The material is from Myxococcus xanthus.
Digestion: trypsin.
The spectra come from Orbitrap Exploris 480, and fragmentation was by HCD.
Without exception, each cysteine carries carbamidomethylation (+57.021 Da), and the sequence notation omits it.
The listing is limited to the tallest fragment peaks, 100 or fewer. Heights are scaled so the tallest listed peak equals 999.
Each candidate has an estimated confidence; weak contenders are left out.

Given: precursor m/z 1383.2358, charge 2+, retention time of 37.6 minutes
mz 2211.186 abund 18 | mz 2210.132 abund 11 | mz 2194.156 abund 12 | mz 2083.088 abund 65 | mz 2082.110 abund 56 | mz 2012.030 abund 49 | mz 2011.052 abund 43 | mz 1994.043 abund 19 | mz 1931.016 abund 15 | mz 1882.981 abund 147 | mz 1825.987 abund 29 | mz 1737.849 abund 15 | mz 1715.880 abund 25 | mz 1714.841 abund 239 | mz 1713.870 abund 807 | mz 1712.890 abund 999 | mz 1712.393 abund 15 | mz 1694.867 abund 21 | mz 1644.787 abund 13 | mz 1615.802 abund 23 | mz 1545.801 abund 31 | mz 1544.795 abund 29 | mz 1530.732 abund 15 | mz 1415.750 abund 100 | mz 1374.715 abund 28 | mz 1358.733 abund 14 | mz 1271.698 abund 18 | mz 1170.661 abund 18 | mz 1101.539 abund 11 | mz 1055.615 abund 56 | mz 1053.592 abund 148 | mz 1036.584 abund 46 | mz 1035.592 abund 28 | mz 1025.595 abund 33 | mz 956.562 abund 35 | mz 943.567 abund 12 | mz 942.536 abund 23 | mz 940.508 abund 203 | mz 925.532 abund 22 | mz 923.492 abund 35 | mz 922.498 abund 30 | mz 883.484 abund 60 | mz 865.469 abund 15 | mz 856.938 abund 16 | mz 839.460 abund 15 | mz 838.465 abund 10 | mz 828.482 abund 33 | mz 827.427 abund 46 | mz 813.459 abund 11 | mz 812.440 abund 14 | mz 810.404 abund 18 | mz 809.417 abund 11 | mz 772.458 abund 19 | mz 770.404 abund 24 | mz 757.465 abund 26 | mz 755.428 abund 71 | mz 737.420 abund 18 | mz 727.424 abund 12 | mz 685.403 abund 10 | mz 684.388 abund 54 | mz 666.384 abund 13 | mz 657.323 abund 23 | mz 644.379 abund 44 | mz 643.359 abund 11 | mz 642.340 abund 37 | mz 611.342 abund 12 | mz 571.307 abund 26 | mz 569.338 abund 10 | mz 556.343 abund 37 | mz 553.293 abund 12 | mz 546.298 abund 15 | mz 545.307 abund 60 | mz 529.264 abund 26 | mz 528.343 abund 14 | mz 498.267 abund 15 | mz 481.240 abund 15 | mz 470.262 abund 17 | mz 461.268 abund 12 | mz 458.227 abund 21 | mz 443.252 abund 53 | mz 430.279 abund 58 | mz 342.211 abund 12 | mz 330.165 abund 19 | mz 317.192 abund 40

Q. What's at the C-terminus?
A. R, that is, arginine.

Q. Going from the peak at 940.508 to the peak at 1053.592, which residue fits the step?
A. The interval measures 113.084 and matches leucine or isoleucine (L/I), residue mass 113.084.

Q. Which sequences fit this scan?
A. LITDLQAQGIPAEGSTDVQALVDLAAR 99%

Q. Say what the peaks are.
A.
317.19 y3
330.17 int. ITD
430.28 y4
443.25 b4
458.23 int. TDLQ
528.34 a5
545.31 y5
556.34 b5
644.38 y6
666.38 b6-H2O
684.39 b6
737.42 b7-H2O
755.43 b7
757.47 y7
828.48 y8
856.94 y17++
865.47 b8-H2O
883.48 b8
922.50 b9-H2O
923.49 b9-NH3
940.51 b9
956.56 y9
1025.60 a10
1035.59 b10-H2O
1036.58 b10-NH3
1053.59 b10
1055.62 y10
1170.66 y11
1271.70 y12
1358.73 y13
1374.72 precursor-NH3++
1415.75 y14
1544.80 y15
1545.80 y15 M+1
1615.80 y16
1694.87 y17-H2O
1712.89 y17
1825.99 y18
1882.98 y19
1994.04 y20-NH3
2011.05 y20
2082.11 y21
2210.13 y22

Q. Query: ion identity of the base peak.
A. What appears at m/z 1712.890 is y17, namely the last 17 residues (PAEGSTDVQALVDLAAR), charge 1+.

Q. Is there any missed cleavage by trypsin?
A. There are none.

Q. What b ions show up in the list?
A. b4, b5, b6, b7, b8, b9 and b10.